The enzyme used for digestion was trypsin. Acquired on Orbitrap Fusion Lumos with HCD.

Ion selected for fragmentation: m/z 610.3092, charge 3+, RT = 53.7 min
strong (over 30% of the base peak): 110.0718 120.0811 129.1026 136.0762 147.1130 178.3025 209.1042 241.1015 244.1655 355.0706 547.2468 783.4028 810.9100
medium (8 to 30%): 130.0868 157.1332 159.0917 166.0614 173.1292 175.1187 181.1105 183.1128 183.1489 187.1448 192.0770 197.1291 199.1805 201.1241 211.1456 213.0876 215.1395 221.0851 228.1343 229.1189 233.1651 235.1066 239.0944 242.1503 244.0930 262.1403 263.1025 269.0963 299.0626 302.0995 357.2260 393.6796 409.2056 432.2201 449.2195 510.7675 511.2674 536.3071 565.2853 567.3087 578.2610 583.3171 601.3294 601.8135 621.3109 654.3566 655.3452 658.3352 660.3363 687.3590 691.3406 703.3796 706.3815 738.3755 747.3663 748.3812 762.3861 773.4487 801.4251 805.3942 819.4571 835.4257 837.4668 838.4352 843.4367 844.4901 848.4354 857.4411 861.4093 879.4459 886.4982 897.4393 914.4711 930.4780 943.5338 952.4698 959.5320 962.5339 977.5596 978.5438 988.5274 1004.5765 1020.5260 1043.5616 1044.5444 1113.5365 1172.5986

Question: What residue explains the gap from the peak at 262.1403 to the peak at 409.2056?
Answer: Here the gap is 147.0653, a match for phenylalanine (F) with its residue mass of 147.0684.

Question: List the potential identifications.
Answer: AHPDVHEIFFQVFDK, secure

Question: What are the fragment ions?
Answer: imm. F = 120.08; b2 = 209.10; imm. H = 110.07; y1-H2O = 129.10; y13^2 = 810.91; y1 = 147.11; y6 = 783.40; y7 = 930.48; a2 = 181.11; y1-NH3 = 130.09; y3 = 409.21; internal PDVHE = 578.26; y10^2 = 655.35; y9 = 1172.60; b7^2 = 393.68; y8 = 1043.56; internal HPDV = 449.22; internal PDVHEI = 691.34; y12^2 = 762.39; y2 = 262.14; y14^2 = 879.45

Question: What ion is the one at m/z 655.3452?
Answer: m/z 655.3452 = y10^2; the last 10 residues (HEIFFQVFDK), charge 2+.

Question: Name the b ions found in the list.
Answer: b2 and b7.